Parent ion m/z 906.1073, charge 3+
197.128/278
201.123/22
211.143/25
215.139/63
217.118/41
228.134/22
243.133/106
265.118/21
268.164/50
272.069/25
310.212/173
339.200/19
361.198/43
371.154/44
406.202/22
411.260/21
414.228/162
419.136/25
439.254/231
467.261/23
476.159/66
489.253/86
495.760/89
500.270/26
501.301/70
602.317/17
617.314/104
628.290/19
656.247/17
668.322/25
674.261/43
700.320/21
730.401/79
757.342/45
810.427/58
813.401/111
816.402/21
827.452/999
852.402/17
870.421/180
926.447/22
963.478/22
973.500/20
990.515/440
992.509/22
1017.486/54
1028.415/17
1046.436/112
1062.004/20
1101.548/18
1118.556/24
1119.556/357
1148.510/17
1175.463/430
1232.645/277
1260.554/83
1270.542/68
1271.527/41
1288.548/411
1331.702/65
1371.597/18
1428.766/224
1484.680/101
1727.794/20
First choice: C[Carbamidomethyl]Q[Ammonia-loss]FGPTDKEEIPVLEYPLQQWR
How sure: more likely than not, 75%
Next best: another sequence or form, less likely, 25%
Observed mass: 2715.300 Da
Matched peaks: 827.45 (y6) | 990.52 (y7) | 1175.46 (b10) | 1288.55 (b11) | 1119.56 (y8) | 197.13 (int(PV)) | 1232.65 (y9) | 439.25 (int(EIPV)) | 1428.77 (y11) | 310.21 (int(IPV)) | 414.23 (y6++) | 1046.44 (b9) | 243.13 (int(EI)) | 617.31 (y4) | 1484.68 (b13) | 495.76 (y7++) | 489.25 (y3) | 1260.55 (a11) | 730.40 (y5) | 1270.54 (b11-H2O) | 476.16 (b4) | 1331.70 (y10) | 215.14 (int(EI-CO)) | 810.43 (y6-NH3) | 371.15 (int(GPTD)) | 674.26 (b6) | 361.20 (y2) | 1271.53 (b11-NH3) | 500.27 (int(KEEI)) | 272.07 (b2) | 419.14 (b3) | 211.14 (int(IP)) | 467.26 (int(PLQQ)) | 973.50 (y7-NH3) | 339.20 (int(PLQ)) | 1101.55 (y8-H2O) | 602.32 (int(PVLEY)) | 1028.42 (b9-H2O) | 656.25 (b6-H2O)

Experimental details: The biological source of the sample is Mus musculus. Digest: trypsin. Recorded on Q Exactive Plus.